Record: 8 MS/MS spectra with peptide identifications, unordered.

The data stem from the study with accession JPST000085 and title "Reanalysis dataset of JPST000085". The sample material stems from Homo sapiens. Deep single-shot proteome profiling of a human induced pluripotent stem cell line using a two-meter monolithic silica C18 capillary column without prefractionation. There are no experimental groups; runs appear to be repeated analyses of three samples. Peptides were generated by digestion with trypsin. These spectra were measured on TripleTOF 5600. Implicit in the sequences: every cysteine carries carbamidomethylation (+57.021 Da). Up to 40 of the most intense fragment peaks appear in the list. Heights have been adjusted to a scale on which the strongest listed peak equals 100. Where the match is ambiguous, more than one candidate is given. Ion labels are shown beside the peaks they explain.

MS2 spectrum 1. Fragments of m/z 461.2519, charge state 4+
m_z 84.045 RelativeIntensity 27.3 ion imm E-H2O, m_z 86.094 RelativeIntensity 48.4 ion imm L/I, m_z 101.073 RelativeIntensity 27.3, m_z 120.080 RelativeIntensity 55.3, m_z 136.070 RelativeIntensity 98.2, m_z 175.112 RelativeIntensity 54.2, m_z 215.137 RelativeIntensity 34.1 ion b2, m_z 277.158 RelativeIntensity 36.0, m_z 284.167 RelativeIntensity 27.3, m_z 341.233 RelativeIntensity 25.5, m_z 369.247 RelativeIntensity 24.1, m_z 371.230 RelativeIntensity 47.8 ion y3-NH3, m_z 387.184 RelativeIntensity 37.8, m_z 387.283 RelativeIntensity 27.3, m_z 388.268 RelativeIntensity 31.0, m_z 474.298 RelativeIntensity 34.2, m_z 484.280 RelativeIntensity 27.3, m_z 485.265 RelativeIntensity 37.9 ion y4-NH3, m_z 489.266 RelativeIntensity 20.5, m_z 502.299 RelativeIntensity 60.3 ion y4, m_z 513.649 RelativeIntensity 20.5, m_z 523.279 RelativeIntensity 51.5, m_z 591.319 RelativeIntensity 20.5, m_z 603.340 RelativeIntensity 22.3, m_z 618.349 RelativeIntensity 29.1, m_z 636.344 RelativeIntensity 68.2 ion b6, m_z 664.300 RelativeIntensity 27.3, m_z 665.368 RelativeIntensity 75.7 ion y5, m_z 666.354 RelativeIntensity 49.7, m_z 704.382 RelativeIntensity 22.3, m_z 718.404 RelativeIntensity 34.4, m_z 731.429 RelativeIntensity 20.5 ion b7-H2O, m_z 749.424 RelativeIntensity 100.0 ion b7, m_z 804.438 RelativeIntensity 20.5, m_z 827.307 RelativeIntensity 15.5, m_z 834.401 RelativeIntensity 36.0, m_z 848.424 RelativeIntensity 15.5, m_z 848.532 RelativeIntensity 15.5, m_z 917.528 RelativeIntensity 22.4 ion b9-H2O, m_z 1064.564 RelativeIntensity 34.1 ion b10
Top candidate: TLGHNLLVSELYNQLK
ID confidence: 0.90
Also possible: none
Stretches of unproven order: T1-L2, G3-L6, V8-E10, N13-K16

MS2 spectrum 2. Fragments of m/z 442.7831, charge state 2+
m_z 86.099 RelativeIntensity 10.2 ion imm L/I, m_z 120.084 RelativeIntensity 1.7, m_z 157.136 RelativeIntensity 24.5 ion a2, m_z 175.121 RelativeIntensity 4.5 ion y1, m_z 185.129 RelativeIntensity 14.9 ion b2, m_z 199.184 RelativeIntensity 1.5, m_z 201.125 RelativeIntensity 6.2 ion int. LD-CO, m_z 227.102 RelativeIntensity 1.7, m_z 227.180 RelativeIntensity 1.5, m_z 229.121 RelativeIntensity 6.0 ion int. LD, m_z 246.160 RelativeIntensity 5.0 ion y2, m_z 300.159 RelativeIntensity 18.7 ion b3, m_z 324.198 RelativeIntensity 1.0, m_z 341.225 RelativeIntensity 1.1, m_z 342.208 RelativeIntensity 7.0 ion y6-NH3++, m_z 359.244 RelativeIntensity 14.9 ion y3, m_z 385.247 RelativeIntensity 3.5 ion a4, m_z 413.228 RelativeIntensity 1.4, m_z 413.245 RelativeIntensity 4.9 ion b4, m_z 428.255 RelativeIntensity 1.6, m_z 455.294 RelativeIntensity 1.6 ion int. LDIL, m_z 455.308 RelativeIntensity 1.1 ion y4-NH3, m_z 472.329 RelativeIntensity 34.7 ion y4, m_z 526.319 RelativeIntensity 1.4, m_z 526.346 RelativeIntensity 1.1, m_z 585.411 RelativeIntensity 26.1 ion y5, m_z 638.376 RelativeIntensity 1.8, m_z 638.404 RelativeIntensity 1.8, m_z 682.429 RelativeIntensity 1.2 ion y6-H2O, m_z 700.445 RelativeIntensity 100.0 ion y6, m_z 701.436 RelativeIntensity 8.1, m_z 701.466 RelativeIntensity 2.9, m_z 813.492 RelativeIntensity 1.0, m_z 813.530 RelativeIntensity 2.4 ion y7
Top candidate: ALDILLAR
ID confidence: 0.99
Also possible: none
Stretches of unproven order: none

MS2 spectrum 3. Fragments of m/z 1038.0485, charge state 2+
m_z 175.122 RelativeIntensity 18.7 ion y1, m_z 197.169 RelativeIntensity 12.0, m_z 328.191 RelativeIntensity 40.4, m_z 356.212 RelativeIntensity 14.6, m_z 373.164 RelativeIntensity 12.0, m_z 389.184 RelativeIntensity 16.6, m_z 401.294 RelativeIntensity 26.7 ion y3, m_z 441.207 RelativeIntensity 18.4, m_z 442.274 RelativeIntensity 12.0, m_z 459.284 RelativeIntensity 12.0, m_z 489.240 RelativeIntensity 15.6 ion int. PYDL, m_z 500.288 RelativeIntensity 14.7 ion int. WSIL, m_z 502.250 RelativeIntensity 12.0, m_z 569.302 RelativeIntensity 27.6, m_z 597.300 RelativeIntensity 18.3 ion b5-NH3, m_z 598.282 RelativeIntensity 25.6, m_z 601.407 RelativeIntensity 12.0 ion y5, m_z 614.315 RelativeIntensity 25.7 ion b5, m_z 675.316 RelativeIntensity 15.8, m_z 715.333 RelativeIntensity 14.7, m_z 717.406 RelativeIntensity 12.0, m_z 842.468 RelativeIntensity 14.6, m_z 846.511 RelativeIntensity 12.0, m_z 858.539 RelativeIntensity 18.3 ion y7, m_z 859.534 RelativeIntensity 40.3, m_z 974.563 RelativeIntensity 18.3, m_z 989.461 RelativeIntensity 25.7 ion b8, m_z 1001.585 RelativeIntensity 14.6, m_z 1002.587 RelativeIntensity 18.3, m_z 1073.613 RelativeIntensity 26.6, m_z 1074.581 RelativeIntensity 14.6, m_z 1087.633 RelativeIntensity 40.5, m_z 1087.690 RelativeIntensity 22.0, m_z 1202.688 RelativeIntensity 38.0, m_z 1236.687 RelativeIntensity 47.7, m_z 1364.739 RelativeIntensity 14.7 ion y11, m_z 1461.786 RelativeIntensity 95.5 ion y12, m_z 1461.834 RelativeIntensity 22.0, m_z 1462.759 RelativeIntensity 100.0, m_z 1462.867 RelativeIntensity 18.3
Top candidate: KLEENPYDLDAWSILIR
ID confidence: 0.90
Also possible: none
Stretches of unproven order: K1-N5, Y7-D8, L9-D10, A11-W12, S13-I14

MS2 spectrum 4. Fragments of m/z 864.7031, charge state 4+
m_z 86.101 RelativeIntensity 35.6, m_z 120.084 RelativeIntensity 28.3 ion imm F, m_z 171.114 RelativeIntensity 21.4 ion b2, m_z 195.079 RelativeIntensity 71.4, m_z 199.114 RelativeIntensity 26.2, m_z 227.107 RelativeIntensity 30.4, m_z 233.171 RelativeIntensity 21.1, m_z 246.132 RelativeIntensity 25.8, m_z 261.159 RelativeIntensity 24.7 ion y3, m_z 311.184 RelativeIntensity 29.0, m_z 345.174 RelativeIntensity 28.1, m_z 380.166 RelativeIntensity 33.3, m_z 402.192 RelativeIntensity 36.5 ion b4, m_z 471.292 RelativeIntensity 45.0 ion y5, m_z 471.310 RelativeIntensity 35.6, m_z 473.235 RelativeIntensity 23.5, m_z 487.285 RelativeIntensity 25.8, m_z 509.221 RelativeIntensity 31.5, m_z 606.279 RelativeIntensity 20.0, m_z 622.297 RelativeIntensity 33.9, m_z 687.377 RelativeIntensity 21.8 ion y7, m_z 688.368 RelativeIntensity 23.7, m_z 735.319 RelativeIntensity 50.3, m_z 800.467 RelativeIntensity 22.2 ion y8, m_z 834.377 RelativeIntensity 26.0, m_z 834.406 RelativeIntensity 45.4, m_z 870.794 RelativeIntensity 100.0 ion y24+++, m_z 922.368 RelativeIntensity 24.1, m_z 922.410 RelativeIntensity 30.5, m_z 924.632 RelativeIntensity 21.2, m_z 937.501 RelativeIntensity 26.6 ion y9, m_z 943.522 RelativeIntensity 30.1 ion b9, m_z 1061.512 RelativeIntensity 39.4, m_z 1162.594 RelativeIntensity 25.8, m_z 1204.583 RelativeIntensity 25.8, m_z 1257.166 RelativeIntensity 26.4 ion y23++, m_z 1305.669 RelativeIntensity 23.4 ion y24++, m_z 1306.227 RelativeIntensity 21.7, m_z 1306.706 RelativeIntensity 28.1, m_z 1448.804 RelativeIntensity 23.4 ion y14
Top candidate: LGACLAFLPEAFDFIARDPAETLHLSEPLGGK
ID confidence: 0.90
Also possible: none
Stretches of unproven order: L1-G2, A3-C4, L5-L8, E10-D18, P19-L23, S26-E27, P28-L29, G30-K32

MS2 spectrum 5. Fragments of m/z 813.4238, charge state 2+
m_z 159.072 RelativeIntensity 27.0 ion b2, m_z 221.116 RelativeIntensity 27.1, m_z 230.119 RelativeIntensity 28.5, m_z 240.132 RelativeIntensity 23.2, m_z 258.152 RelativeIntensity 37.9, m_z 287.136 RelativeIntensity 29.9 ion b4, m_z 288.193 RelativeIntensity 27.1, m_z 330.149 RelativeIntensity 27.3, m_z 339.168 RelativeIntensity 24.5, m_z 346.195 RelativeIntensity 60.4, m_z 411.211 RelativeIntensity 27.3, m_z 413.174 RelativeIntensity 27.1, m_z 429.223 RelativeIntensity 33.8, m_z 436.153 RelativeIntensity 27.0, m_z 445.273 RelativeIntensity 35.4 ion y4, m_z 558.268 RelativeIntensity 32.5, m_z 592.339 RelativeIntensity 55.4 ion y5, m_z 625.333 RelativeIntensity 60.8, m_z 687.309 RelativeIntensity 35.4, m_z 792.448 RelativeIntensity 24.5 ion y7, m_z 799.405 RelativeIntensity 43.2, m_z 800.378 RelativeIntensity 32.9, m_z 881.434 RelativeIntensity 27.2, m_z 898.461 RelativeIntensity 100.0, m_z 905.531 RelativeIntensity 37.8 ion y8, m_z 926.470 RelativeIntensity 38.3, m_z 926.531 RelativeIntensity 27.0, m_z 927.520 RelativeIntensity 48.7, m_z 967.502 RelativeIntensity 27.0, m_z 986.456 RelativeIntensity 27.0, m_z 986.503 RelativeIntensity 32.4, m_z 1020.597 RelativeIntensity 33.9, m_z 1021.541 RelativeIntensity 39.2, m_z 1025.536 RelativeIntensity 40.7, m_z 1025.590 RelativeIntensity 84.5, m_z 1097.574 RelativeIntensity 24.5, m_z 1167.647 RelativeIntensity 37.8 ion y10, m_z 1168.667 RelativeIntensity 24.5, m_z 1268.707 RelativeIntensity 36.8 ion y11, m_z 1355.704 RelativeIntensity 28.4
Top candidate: SAAGATFDLSLFVAQK
ID confidence: 0.90
Also possible: none
Stretches of unproven order: S1-A2, A3-G4, F7-D8, S10-L11, V13-K16

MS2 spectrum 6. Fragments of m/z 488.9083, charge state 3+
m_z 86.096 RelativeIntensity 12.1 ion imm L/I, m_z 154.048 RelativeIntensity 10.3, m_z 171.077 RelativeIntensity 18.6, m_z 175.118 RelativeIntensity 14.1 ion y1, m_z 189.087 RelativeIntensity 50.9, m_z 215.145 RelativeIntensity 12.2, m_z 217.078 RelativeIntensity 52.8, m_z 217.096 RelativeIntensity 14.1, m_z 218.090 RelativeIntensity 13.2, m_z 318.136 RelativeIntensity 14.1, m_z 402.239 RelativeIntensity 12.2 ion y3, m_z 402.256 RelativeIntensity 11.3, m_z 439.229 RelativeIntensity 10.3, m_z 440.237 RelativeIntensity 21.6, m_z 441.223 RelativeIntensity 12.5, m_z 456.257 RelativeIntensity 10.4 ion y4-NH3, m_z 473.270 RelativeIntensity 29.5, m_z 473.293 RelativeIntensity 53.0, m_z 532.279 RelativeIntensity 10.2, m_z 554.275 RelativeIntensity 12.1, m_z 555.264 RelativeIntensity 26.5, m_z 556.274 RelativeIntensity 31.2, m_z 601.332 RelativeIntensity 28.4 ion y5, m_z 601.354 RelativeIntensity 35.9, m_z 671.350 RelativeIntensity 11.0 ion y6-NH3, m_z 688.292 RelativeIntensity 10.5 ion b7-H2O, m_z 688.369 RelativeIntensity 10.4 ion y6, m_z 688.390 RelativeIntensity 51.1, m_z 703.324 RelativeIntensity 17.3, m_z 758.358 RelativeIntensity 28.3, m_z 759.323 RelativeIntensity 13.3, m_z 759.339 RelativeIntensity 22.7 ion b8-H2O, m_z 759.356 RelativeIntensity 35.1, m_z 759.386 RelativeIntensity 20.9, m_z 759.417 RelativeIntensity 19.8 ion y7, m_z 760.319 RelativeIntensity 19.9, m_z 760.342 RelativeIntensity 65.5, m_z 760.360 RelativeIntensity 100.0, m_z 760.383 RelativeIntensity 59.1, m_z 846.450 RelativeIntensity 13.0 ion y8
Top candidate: ITSEMGSASQANIR
ID confidence: 0.90
Also possible: none
Stretches of unproven order: I1-G6, Q10-A11, N12-I13

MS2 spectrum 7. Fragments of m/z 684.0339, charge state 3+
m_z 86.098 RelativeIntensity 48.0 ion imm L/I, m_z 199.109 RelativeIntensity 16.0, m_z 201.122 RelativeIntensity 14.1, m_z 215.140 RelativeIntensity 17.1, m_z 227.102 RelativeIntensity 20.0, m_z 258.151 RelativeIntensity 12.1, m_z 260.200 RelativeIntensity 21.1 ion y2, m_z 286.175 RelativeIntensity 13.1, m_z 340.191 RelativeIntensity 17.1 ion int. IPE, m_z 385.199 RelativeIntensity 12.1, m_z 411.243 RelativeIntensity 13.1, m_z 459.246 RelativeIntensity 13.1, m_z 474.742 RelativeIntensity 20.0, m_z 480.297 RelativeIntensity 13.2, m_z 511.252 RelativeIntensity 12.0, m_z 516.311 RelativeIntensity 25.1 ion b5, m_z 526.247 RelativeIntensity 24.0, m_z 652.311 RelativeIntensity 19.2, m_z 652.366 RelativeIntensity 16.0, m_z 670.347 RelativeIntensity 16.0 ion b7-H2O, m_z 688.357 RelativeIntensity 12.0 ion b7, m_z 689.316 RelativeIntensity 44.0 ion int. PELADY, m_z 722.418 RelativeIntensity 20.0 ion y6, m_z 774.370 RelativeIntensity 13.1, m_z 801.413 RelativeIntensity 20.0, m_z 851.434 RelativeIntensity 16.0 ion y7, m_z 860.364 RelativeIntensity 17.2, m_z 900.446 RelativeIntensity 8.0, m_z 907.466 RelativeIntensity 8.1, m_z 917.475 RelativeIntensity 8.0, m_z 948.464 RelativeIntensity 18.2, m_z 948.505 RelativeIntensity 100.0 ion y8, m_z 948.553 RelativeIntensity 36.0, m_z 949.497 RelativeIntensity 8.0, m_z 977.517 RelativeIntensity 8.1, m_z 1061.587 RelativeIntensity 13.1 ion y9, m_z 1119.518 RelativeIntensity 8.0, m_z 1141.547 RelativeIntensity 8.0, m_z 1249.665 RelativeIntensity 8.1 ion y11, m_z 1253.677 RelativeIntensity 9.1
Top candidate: TSTILGDITSIPELADYIK
ID confidence: 0.90
Also possible: none
Stretches of unproven order: T1-L5, G6-D7, T9-S10, L14-Y17, I18-K19

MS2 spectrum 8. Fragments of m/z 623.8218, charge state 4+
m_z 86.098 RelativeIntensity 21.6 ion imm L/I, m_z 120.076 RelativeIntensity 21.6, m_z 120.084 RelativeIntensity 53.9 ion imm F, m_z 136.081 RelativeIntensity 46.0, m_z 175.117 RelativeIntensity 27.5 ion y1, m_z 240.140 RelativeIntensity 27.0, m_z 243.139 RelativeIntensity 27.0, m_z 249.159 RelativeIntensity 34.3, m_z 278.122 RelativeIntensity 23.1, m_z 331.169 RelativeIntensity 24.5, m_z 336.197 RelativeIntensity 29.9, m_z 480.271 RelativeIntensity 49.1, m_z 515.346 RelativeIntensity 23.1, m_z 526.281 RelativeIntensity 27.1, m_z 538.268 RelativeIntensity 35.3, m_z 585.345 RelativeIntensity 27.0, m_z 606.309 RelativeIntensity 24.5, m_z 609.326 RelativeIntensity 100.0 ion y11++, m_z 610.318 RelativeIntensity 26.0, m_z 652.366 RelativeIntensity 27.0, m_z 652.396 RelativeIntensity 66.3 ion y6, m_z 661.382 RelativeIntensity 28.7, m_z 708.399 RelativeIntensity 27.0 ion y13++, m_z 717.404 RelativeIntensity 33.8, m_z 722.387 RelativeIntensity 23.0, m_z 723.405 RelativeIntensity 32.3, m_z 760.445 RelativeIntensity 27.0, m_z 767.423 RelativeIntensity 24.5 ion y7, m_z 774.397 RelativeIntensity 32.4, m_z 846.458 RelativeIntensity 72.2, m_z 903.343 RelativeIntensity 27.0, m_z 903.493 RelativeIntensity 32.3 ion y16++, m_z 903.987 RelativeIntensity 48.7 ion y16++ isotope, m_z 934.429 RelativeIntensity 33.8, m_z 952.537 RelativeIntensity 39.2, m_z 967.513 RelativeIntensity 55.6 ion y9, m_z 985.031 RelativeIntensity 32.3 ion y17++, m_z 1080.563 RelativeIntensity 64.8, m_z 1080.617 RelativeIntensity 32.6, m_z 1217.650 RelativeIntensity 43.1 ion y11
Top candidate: SSFTTYLNYVVHLEADHGIGLR
ID confidence: 0.90
Also possible: none
Stretches of unproven order: S1-T5, L7-Y9, H12-L13, E14-A15, H17-L21